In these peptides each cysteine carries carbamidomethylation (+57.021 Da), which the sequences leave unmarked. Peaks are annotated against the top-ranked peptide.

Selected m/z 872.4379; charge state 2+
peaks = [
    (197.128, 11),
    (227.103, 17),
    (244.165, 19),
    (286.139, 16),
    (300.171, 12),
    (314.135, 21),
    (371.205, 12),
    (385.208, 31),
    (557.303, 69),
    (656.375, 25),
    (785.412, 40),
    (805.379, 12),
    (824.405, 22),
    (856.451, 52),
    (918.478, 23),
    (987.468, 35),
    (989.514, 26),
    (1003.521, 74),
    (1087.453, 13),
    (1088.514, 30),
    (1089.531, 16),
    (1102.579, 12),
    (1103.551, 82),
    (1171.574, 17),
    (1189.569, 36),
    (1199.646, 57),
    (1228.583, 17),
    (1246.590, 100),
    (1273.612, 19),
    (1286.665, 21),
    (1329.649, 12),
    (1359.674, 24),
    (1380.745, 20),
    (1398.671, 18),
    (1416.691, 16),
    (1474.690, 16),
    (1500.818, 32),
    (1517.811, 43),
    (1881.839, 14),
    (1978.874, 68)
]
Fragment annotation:
  824.405 y7
  987.468 y8
  1088.514 y9
  1189.569 y10
  1246.590 y11
  1359.674 y12
  1474.690 y13
  385.208 b4
  1171.574 y10-H2O
  1228.583 y11-H2O
  286.139 int. GID
Likeliest peptide: VGIDLGTTYSCVGVFR (highly likely)
Modified residues: only the fixed ones; Chemical formula: C77H122N20O24S; Mass error: -2.8 ppm; Protein: Heat shock protein 70 (SMACR_08900, A0A8S8ZGZ7); Location: 5-20; Protein's organism: Sordaria macrospora; Cleavage: one end was not made by the enzyme; Residues whose order the peaks leave open: V1-I3, S10-R16

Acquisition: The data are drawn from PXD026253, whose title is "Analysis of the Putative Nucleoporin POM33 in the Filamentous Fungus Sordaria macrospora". Sample source (organism): Sordaria macrospora. Experimental condition: material: mycelium; medium: biomalt maize medium (BMM), liquid; time: 3 days growth; extract: anti-TagRFP-T pulldown, in-gel tryptic digest. Proteins were cut into peptides with trypsin. The spectra were recorded on Q Exactive HF. The software merged each recognised isotope cluster into one peak at charge 1.